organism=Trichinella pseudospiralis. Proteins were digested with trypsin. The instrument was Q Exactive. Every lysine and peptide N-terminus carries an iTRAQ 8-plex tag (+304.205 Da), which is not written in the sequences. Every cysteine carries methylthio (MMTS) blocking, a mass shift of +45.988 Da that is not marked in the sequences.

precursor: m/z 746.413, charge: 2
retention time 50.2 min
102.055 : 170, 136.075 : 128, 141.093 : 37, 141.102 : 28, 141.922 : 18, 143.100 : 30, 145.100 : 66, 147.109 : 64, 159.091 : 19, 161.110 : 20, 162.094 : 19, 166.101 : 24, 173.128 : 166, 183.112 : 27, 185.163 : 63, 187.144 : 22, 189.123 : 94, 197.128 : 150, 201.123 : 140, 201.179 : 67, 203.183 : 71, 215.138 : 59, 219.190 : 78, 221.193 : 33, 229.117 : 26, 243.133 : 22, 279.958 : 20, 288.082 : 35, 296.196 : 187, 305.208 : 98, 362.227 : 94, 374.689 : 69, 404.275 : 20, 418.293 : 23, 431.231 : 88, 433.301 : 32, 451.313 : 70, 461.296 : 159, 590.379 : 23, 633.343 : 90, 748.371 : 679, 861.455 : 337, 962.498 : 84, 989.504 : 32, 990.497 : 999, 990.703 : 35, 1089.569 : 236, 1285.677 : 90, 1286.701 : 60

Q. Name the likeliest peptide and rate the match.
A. GVGDDLEVLTVA, almost certain

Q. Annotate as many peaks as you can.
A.
y2 189.123
b1 362.227
b2 461.296
b4 633.343
b5 748.371
b6 861.455
b7 990.497
b8 1089.569
b10-H2O 1285.677
a2 433.301
a7 962.498
internal-TV-CO 173.128
internal-TV-H2O 183.112
internal-LT-CO 187.144
internal-LT-H2O 197.128
internal-TV 201.123
internal-LT 215.138
internal-DL 229.117
internal-LE 243.133
internal-GDD 288.082
E immonium 102.055
cleaved tag 305.208

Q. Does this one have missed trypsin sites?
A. Missed cleavages: none.

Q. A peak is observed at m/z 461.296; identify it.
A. The peak at m/z 461.296 is b2: the first 2 residues (GV), charge 1+.

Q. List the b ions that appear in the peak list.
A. b1, b2, b4, b5, b6, b7 and b8.